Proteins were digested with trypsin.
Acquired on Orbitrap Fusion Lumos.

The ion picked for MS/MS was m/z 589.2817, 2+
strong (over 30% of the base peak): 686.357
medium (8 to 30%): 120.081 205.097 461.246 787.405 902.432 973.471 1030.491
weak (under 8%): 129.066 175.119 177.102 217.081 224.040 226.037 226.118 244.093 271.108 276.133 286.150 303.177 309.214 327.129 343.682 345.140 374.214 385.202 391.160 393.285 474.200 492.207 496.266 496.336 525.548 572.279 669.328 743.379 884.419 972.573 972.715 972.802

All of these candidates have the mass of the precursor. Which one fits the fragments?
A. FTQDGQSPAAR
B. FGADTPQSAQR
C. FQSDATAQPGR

Answer: B
A count of matched b and y ions gives 5 for A, 14 for B and 4 for C.

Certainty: 0.99
Assigned peaks:
immonium F: 120.08
internal-GA: 129.07
y1: 175.12
a2: 177.10
b2: 205.10
internal-DT: 217.08
internal-PQ: 226.12
internal-GAD: 244.09
b3: 276.13
y2-NH3: 286.15
y2: 303.18
y6(2+): 343.68
internal-GADT: 345.14
y3: 374.21
y7-H2O(2+): 385.20
b4: 391.16
y4: 461.25
b5-H2O: 474.20
b5: 492.21
y5-NH3: 572.28
y6-NH3: 669.33
y6: 686.36
y7: 787.41
y8-H2O: 884.42
y8: 902.43
y9: 973.47
y10: 1030.49